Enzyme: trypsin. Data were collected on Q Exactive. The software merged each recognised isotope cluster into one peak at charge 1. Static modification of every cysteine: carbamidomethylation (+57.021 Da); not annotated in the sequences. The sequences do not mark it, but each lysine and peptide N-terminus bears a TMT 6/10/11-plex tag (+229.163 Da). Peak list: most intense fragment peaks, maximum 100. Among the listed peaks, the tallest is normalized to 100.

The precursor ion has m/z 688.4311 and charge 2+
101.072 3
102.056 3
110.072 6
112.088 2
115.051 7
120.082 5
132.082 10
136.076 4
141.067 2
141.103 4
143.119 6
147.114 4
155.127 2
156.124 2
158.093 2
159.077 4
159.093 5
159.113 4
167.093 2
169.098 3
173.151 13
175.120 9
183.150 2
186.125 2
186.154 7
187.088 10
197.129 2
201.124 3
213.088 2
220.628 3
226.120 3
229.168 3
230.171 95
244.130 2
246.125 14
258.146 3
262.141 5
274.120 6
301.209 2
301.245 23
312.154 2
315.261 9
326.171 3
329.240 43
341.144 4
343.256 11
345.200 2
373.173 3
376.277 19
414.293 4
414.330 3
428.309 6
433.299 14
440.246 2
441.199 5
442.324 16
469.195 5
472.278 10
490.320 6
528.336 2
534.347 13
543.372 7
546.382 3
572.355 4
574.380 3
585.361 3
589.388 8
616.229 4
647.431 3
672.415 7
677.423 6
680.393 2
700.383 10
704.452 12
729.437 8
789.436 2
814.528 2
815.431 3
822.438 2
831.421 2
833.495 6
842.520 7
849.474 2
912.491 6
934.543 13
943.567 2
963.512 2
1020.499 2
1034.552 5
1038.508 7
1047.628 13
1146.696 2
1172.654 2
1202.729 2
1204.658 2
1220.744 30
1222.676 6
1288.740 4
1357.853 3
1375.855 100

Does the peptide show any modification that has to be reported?
Yes. Modification list: deamidation on Q4.

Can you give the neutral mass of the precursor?
Mass (neutral) 1374.848 Da, computed as (m/z − 1.00728) × 2.

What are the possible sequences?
{"VITQ[Deamidated]GITGK": "very high, 99%"}

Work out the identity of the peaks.
parent (1375.86), cleaved tag (230.17), b1 (329.24), a1 (301.25), y1 (376.28), b2 (442.32), y2 (433.30), y7 (934.54), y8 (1047.63), y3 (534.35), y5 (704.45), b5 (729.44), b3 (543.37), b4 (672.42), b6 (842.52), y6 (833.50), a2 (414.33), y4 (647.43), a6 (814.53), b7 (943.57)

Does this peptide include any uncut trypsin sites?
None were missed.

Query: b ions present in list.
b1, b2, b3, b4, b5, b6 and b7.